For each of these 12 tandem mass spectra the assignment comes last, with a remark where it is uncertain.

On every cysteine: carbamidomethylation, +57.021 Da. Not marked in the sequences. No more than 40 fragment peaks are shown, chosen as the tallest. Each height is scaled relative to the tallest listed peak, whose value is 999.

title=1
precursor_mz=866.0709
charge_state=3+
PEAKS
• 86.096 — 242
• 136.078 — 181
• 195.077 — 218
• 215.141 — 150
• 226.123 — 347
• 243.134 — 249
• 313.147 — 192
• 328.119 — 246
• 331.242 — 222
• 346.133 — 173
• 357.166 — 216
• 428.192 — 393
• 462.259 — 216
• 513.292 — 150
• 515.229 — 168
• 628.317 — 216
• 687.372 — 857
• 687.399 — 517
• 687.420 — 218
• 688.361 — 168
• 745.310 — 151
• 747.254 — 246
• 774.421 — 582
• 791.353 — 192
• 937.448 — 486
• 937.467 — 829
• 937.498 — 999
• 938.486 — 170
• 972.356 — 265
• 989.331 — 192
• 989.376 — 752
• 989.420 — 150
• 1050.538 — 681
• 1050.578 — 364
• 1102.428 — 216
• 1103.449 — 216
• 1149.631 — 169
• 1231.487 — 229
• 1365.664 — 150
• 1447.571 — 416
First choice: LENEGSDEDIETDVLYSPQMALK
Certainty: 90%
Alternatives: nothing close
Elemental formula: C110H174N26O44S
Protein: Protein O-GlcNAcase (OGA, O60502)
Precursor neutral mass: 2595.191 Da
Marked peaks:
86.096 → imm(L/I)
136.078 → imm(Y)
215.141 → a2
243.134 → b2
687.399 → y6
745.310 → b7
774.421 → y7
937.467 → y8
972.356 → b9-NH3
989.376 → b9
1050.578 → y9
1149.631 → y10
1231.487 → b11
1447.571 → b13

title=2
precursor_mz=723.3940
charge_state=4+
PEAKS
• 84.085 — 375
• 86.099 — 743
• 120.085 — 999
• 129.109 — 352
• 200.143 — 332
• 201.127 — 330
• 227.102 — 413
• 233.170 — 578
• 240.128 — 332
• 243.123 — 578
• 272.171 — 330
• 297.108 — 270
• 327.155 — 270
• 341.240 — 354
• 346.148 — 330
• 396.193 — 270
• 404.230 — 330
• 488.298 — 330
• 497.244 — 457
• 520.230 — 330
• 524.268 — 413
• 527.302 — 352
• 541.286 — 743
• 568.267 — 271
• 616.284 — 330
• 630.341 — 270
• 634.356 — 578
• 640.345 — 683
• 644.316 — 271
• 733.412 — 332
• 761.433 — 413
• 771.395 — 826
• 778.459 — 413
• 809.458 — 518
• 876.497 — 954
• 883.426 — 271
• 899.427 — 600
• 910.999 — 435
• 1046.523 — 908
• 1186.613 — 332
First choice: KYENILKLAQTLSTQLFQMVHTQR
Certainty: 90%
Alternatives: nothing close
Elemental formula: C129H212N36O37S
Protein: Arfaptin-1 (ARFIP1, P53367)
Precursor neutral mass: 2889.547 Da
Marked peaks:
86.099 → imm(L/I)
404.230 → y3
541.286 → y4
630.341 → y16^3
640.345 → y5
761.433 → b6
771.395 → y6
1046.523 → y8

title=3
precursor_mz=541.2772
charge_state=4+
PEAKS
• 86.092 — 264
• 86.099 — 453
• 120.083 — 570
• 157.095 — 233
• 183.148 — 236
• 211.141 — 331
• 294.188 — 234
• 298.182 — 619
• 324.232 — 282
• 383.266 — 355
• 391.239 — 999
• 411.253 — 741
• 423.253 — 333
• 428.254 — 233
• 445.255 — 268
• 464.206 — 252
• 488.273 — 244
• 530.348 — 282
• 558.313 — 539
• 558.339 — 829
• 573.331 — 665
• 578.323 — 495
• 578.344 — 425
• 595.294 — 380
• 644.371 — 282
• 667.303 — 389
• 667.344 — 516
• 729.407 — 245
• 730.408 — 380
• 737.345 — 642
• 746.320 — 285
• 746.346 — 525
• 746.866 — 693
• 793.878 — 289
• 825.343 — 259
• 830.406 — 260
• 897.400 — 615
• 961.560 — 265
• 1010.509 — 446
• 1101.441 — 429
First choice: SPIIFIGTGEHIDDFEPFK
Certainty: 90%
Alternatives: nothing close
Elemental formula: C102H148N22O30
Protein: Signal recognition particle subunit SRP54 (SRP54, P61011)
Precursor neutral mass: 2161.080 Da
Marked peaks:
86.099 → imm(L/I)
120.083 → imm(F)
157.095 → a2
298.182 → b3
324.232 → int. PII
383.266 → a4
391.239 → y3
411.253 → b4
558.339 → b5
667.303 → y11^2
667.344 → y5
737.345 → y13-H2O^2
746.346 → y13^2
793.878 → y14-H2O^2
897.400 → y7

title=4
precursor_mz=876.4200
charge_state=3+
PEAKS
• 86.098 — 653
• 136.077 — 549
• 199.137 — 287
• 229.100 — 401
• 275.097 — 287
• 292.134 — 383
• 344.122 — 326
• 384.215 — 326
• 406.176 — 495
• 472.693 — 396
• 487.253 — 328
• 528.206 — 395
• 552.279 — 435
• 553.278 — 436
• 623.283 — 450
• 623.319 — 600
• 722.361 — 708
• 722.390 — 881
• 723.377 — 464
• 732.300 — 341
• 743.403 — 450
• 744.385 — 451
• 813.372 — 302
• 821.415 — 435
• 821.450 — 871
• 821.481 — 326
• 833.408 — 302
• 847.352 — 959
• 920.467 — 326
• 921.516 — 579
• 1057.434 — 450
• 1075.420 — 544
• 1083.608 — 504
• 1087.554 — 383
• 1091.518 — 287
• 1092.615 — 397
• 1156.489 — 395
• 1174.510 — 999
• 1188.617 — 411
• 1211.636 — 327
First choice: SGGDQTSVDPMVLEQYVVVANYQK
Certainty: 90%
Alternatives: nothing close
Elemental formula: C114H179N29O40S
Protein: SH3 and PX domain-containing protein 2B (SH3PXD2B, A1X283)
Precursor neutral mass: 2626.238 Da
Marked peaks:
86.098 → imm(L/I)
136.077 → imm(Y)
229.100 → int. PM
406.176 → int. NYQ
528.206 → b6-H2O
552.279 → y4
623.319 → y5
722.390 → y6
821.450 → y7
847.352 → b9
1057.434 → b11-H2O
1075.420 → b11
1156.489 → b12-H2O
1174.510 → b12
1211.636 → y10

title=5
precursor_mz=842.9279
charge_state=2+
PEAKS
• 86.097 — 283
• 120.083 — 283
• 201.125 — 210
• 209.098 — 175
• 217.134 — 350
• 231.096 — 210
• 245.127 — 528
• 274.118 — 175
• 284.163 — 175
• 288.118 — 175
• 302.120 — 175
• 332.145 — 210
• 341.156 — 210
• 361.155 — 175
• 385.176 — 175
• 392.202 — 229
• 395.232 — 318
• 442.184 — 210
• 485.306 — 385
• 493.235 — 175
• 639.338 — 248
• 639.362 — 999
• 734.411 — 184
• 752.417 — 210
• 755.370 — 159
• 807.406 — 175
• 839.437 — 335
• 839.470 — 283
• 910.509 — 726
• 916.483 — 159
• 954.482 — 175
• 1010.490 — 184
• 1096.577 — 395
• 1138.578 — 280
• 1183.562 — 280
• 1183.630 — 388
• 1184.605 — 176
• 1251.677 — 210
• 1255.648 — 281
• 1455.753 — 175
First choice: VTTEASWASLPFFTK
Certainty: 99%
Alternatives: nothing close
Elemental formula: C80H117N17O23
Protein: Protein FAM124A (FAM124A, Q86V42)
Precursor neutral mass: 1683.841 Da
Marked peaks:
86.097 → imm(L/I)
120.083 → imm(F)
201.125 → b2
284.163 → b3-H2O
332.145 → int. TTE
392.202 → int. PFF
395.232 → y3
839.470 → y7
910.509 → y8
1096.577 → y9
1183.630 → y10

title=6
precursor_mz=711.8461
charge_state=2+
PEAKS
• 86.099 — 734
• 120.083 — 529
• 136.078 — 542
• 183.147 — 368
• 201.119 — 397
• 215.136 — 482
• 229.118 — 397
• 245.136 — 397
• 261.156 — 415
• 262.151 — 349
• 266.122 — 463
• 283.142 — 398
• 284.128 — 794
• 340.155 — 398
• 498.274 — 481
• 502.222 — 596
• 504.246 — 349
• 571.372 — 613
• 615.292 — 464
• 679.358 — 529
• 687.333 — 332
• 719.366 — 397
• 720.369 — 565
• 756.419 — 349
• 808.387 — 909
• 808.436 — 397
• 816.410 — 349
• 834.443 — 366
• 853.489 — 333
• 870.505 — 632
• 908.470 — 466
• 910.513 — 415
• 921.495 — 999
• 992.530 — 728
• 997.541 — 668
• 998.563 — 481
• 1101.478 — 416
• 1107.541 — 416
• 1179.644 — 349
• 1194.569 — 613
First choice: DLSDAIEQTFQR
Certainty: 99%
Alternatives: nothing close
Elemental formula: C60H95N17O23
Protein: Cell division cycle-associated protein 2 (CDCA2, Q69YH5)
Precursor neutral mass: 1421.678 Da
Marked peaks:
120.083 → imm(F)
229.118 → b2
502.222 → b5
615.292 → b6
679.358 → y5
808.387 → y6
921.495 → y7
992.530 → y8
1107.541 → y9
1194.569 → y10

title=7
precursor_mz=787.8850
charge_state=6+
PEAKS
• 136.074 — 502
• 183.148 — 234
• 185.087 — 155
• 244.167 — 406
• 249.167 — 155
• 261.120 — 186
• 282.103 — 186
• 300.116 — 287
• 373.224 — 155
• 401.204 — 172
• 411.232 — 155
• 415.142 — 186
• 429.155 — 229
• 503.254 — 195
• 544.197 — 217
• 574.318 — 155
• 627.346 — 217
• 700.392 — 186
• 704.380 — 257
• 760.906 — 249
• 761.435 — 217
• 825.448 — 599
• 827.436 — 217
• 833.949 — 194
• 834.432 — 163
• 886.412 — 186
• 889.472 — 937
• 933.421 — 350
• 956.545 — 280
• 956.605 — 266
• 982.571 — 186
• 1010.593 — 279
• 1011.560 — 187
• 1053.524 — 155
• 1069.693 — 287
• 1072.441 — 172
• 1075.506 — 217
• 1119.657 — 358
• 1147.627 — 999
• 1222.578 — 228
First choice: RIEVEQALAHPYLEQYYDPSDEPIAEAPFKFDMELDDLPK
Certainty: 90%
Alternatives: nothing close
Elemental formula: C215H317N49O69S
Protein: Mitogen-activated protein kinase 1 (MAPK1, P28482)
Precursor neutral mass: 4721.266 Da
Marked peaks:
244.167 → y2
373.224 → int. PFK
503.254 → int. PYLE
574.318 → b10^2
627.346 → b5
700.392 → y6
704.380 → b12^2
825.448 → b14^2
889.472 → b15^2
1075.506 → y9
1147.627 → b10
1222.578 → y10

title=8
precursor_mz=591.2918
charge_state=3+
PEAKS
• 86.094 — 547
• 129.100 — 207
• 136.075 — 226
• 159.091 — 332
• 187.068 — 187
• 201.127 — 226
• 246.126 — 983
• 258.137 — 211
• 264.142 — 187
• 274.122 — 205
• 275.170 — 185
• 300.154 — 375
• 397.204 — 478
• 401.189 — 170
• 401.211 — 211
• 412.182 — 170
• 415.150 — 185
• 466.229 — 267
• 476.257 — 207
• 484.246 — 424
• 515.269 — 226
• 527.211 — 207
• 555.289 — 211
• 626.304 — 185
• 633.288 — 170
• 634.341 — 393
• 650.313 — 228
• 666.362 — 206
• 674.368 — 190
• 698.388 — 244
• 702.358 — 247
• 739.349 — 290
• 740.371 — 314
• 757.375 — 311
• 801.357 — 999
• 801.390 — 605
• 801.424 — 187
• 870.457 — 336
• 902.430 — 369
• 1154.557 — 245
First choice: CIPALDSLTPANEDQK
Certainty: 90%
Alternatives: nothing close
Elemental formula: C74H122N20O28S
Protein: 60 kDa heat shock protein, mitochondrial (HSPD1, P10809)
Precursor neutral mass: 1770.854 Da
Marked peaks:
86.094 → imm(L/I)
246.126 → a2
274.122 → b2
275.170 → y2
300.154 → int. ALD
397.204 → int. PALD
401.189 → y7^2
412.182 → int. PANE
527.211 → int. PANED
555.289 → b5
633.288 → y5
739.349 → b7-H2O
902.430 → y8

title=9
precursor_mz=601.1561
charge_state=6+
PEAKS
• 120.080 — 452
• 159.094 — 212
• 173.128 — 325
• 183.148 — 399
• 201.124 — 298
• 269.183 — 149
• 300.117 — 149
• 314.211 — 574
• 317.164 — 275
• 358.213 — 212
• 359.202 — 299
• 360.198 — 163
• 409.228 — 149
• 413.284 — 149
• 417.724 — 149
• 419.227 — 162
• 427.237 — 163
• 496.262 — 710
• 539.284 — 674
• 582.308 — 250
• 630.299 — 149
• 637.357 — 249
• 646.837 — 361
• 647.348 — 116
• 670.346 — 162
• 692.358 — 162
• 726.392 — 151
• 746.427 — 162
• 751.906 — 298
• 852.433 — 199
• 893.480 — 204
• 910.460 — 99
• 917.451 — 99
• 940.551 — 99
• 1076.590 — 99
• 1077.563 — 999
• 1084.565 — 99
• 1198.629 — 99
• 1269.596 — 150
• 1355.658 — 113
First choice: SLLVPSDFLSVHLSWLSAFPLSQPFSLHHPSR
Certainty: 90%
Alternatives: nothing close
Elemental formula: C170H253N43O44
Protein: Cell cycle and apoptosis regulator protein 2 (CCAR2, Q8N163)
Precursor neutral mass: 3600.893 Da
Marked peaks:
120.080 → imm(F)
159.094 → imm(W)
173.128 → a2
201.124 → b2
314.211 → b3
317.164 → y5^2
358.213 → int. FPL
359.202 → y3
413.284 → b4
419.227 → int. LSAF
496.262 → y4
539.284 → y9^2
582.308 → int. PFSLH
646.837 → y11^2
751.906 → y13^2
852.433 → y15-NH3^2
1077.563 → y9

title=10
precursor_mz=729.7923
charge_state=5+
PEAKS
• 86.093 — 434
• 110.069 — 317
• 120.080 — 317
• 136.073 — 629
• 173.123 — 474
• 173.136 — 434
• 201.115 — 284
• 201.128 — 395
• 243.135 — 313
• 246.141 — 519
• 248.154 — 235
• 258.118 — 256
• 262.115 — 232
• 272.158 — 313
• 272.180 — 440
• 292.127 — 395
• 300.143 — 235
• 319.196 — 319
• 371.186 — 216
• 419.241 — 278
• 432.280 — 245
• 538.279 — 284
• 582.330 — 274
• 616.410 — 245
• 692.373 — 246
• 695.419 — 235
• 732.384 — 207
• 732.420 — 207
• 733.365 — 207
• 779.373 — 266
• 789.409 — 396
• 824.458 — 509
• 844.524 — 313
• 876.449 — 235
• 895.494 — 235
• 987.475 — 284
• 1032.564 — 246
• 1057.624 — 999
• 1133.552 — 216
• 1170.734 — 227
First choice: SLGEYQCLLELHGFHQVQVVHLGGVLDAILATK
Certainty: 60%
Alternatives: nothing close
Precursor neutral mass: 3643.925 Da
Marked peaks:
110.069 → imm(H)
120.080 → imm(F)
136.073 → imm(Y)
319.196 → y3
432.280 → y4
616.410 → y6
695.419 → y14-NH3^2
844.524 → y8
1032.564 → y28^3
1057.624 → y11

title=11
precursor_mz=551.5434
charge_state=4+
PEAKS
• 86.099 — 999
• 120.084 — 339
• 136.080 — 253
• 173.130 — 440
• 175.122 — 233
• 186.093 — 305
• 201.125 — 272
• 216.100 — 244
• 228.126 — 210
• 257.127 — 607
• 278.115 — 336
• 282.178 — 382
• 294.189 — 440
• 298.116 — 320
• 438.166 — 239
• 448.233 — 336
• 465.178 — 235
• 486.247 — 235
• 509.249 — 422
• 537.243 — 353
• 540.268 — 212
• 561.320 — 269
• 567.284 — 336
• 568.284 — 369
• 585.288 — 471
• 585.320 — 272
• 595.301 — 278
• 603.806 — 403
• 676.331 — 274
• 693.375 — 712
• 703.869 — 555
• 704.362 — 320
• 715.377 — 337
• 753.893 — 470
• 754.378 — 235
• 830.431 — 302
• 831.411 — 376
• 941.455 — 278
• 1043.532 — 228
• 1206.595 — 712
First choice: NAALNTIVTVYNVHGDQVFK
Certainty: 90%
Alternatives: nothing close
Elemental formula: C99H155N27O30
Protein: Cytoskeleton-associated protein 5 (CKAP5, Q14008)
Precursor neutral mass: 2202.144 Da
Marked peaks:
86.099 → imm(L/I)
120.084 → imm(F)
136.080 → imm(Y)
257.127 → b3
294.189 → y2
567.284 → b6-H2O
568.284 → b6-NH3
585.288 → b6
595.301 → y10-NH3^2
603.806 → y10^2
676.331 → y6-NH3
693.375 → y6
703.869 → y12^2
830.431 → y7
1043.532 → y9
1206.595 → y10

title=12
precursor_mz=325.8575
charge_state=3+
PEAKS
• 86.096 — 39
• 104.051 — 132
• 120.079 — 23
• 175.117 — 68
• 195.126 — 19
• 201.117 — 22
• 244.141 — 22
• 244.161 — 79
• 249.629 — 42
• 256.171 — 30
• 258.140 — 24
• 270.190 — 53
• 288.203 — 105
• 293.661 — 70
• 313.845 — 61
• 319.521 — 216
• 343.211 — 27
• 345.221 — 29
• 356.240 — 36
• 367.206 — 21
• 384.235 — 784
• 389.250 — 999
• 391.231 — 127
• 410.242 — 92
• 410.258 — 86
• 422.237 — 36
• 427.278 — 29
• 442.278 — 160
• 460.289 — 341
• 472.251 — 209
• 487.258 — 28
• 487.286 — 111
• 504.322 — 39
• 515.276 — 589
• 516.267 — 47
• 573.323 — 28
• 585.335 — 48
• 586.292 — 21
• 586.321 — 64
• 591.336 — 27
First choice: RLNMATLR with an M+1 precursor
Certainty: 90%
Alternatives: nothing close
Elemental formula: C40H75N15O11S
Precursor neutral mass: 974.551 Da (M+1 peak)
Marked peaks:
86.096 → imm(L/I)
104.051 → imm(M)
175.117 → y1
195.126 → y3^2
249.629 → b4-NH3^2
258.140 → b4^2
270.190 → b2
288.203 → y2
293.661 → b5^2
319.521 → p-H2O^3
356.240 → a3
367.206 → b3-NH3
384.235 → b3
389.250 → y3
442.278 → y4-H2O
460.289 → y4
515.276 → b4
573.323 → y5-H2O
586.321 → b5
591.336 → y5
Further peaks fit a co-eluting peptide: RVSEIFPK (3+, m/z 325.86): b3 343.211, y3 391.231, b4 472.251, b5 585.335

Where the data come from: The biological source of the sample is Homo sapiens. Shotgun proteome profiling of a human induced pluripotent stem cell line using a long monolithic silica C18 column without prefractionation. Replicate injections were measured to build a protein database; no experimental comparison is designed. Proteins were subjected to digestion with trypsin. For these measurements the instrument was TripleTOF 5600.